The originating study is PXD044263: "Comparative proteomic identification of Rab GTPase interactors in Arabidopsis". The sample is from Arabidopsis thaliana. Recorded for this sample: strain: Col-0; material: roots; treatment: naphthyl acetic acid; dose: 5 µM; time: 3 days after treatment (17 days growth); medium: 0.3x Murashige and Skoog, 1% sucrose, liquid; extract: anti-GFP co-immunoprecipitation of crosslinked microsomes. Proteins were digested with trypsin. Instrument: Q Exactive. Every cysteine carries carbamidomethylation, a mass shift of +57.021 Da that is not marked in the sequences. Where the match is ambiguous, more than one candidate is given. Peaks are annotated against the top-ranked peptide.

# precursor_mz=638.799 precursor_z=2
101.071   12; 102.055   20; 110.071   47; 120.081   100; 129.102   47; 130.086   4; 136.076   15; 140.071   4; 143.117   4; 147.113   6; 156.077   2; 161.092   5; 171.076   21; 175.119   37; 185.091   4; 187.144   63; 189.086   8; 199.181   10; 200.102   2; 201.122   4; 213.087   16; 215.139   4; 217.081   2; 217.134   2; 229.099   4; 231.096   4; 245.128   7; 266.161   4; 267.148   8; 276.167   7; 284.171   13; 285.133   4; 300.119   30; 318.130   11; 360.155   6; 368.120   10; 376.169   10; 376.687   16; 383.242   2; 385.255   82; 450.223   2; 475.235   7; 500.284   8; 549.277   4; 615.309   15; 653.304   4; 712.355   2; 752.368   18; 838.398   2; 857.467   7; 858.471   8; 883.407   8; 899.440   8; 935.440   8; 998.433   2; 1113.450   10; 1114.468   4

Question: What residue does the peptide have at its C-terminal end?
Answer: Arginine, symbol R.

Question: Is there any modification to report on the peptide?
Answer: None.

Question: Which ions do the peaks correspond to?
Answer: 102.055: a1; 110.071: Imm-H; 120.081: Imm-F; 175.119: y1; 213.087: b2-H2O; 231.096: b2; 285.133: int FH; 360.155: b3-H2O; 368.120: int HDD; 376.687: y6^2+; 385.255: y3; 450.223: y7^2+; 500.284: y4; 615.309: y5; 752.368: y6; 899.440: y7

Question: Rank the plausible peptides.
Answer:
* ETFFHDDPLR [99%]